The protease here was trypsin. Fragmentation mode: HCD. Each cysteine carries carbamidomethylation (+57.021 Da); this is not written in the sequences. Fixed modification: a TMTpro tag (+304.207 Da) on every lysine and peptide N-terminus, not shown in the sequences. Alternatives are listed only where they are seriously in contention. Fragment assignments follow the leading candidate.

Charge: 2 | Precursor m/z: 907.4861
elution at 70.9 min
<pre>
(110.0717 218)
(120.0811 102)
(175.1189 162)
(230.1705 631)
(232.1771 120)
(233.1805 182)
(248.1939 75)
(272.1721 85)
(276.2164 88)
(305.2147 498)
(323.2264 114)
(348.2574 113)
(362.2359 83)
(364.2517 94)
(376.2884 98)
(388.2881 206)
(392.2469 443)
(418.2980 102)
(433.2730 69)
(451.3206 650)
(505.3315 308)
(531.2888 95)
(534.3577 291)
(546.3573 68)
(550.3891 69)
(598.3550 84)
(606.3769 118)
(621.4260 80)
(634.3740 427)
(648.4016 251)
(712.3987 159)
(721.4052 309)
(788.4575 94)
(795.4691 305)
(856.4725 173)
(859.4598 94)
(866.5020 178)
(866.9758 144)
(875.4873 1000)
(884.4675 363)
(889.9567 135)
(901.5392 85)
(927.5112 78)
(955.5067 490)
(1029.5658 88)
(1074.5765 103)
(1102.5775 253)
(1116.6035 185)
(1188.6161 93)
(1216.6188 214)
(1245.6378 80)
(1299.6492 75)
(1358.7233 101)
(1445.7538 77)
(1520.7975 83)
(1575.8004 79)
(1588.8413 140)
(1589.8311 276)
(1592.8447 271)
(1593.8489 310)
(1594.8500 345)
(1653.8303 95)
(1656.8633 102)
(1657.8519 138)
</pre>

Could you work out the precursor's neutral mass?
Subtract 1.00728 from the m/z and multiply the result by 2: 1812.958 Da.

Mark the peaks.
y1 at 451.3206, y2 at 598.3550, y3 at 712.3987, y4 at 859.4598, b1 at 392.2469, b2 at 505.3315, b3 at 634.3740, b4 at 721.4052, b5 at 884.4675, b6 at 955.5067, b7 at 1102.5775, b8 at 1216.6188, y2-CH4SO at 534.3577, y3-CH4SO at 648.4016, y4-CH4SO at 795.4691, y5-CH4SO at 866.5020, y6-CH4SO at 1029.5658, y7-CH4SO at 1116.6035, y8-CH4SO at 1245.6378, y9-CH4SO at 1358.7233, b9-CH4SO at 1299.6492, a1 at 364.2517, a3 at 606.3769, a5 at 856.4725, a6 at 927.5112, a7 at 1074.5765, a8 at 1188.6161, prec-CH4SO++ at 875.4873, F immonium at 120.0811, cleaved tag at 305.2147

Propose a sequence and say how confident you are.
SLESYAFNM[+15.9949]K [0.99]

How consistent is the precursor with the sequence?
Against the calculated m/z of 907.4861, the error is 0.0 ppm.